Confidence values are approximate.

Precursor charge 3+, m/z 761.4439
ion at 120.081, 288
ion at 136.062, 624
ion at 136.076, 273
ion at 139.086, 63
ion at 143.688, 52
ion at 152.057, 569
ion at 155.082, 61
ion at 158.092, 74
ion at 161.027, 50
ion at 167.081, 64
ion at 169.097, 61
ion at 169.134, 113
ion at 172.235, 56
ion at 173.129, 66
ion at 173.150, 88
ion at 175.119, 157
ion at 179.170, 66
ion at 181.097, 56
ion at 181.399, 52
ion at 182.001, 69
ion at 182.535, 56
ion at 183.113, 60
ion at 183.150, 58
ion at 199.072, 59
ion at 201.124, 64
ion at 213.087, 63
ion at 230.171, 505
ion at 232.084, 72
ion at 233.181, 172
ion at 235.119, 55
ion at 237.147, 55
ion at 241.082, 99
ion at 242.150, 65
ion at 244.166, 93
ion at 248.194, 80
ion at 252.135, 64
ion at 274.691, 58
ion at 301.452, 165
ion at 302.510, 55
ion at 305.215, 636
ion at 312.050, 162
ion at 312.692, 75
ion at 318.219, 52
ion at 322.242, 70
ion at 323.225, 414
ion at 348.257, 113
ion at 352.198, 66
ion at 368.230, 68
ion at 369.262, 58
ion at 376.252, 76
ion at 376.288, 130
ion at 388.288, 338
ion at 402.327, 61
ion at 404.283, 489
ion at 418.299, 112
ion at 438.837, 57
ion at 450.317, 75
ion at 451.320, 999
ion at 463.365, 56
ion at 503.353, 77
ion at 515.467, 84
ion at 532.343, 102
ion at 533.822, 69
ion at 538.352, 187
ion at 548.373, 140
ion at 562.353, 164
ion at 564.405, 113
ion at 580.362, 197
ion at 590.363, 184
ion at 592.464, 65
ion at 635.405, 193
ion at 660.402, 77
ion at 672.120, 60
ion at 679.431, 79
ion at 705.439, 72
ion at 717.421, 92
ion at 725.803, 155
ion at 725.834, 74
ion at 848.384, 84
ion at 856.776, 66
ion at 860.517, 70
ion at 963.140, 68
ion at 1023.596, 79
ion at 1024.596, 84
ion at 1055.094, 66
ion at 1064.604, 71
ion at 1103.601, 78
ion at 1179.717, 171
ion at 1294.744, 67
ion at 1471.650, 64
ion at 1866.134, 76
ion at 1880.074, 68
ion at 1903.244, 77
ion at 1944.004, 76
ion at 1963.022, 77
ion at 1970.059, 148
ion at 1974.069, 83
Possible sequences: {"[TMTpro]-VQQTVQDLFGRAPSK[TMTpro]": "99%"}
Modified residues: a TMTpro tag on the N-terminus and a TMTpro tag on K15
Theoretical neutral mass: 2281.3040 Da
Precursor mass error: +2.6 ppm
Intensity explained: 30%
Bond coverage: 10 of 14
Source protein: Stress-70 protein, mitochondrial (Hspa9, P38647)
Position in protein: 395-409
Taxon: Mus musculus
Annotated peaks: 451.320 [y1] | 538.352 [y2] | 635.405 [y3] | 533.822 [y7^2] | 1179.717 [y8] | 590.363 [y8^2] | 1294.744 [y9] | 404.283 [b1] | 532.343 [b2] | 660.402 [b3] | 860.517 [b5] | 1103.601 [b7] | 376.288 [a1] | 120.081 [Imm-F] | 305.215 [cleaved tag]

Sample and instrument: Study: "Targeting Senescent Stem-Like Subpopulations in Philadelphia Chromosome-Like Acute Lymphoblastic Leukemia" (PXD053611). The sample was sourced from Mus musculus. Recorded for this sample: run type: fraction series; material: leukemia cells from xenograft; health: CRLF2-rearranged Ph-like B-cell acute lymphoblastic leukemia; treatment: ruxolitinib in vivo; extract: TiO2 phosphopeptide enrichment; mixed channels: ruxolitinib 0, 3, 7, 28, 56 days in two xenograft models; fraction: 3. The protein sample was treated with trypsin for digestion. Spectra were acquired by HCD fragmentation; the instrument was Q Exactive HF.